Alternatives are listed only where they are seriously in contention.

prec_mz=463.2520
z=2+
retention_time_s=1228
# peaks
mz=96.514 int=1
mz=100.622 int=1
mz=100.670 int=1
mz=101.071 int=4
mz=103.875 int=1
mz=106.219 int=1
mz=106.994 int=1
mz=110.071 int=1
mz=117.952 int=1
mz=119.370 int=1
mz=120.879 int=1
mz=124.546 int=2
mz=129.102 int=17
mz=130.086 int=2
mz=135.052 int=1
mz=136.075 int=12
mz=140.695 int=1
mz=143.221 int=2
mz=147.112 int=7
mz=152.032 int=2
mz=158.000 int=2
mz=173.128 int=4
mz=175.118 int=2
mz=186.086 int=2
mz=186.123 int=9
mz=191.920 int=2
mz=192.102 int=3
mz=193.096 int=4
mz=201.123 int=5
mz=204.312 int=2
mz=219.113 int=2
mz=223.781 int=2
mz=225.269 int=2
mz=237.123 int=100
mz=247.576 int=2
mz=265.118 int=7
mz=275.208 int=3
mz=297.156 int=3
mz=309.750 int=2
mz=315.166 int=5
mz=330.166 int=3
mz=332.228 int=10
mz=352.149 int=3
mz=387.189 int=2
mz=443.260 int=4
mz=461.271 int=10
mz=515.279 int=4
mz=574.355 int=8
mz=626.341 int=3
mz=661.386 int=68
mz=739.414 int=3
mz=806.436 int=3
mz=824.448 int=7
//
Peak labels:
147.112 → y1 +K
275.208 → y2 +K
332.228 → y3 +G
461.271 → y4 +E
574.355 → y5 +I
661.386 → y6 +S
824.448 → y7 +Y
265.118 → b2 +TY
352.149 → b3 +S
129.102 → y1-H2O
130.086 → y1-NH3
443.260 → y4-H2O
806.436 → y7-H2O
237.123 → a2
173.128 → internal SI-CO
186.123 → internal GK
201.123 → internal SI
297.156 → internal EGK-H2O
315.166 → internal EGK
330.166 → internal SIE
387.189 → internal SIEG
136.075 → immonium Y
Candidate: TYSIEGKK
Certainty: secure
Modifications: none | Precursor mass error: -2.4 ppm | Share of listed intensity explained: 83% | Bonds covered: 7 of 7 | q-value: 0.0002 | Organism: Flavobacterium johnsoniae | Measured neutral mass: 924.489 Da | Order taken from the database: none

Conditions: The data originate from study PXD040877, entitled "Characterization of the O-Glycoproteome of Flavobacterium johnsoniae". The sample analysed here came from Flavobacterium johnsoniae UW101. The sample: strain: UW101; extract: SDS-PAGE gel bands, trypsin digest. Proteolysis: trypsin. Data acquired on Orbitrap Fusion Lumos.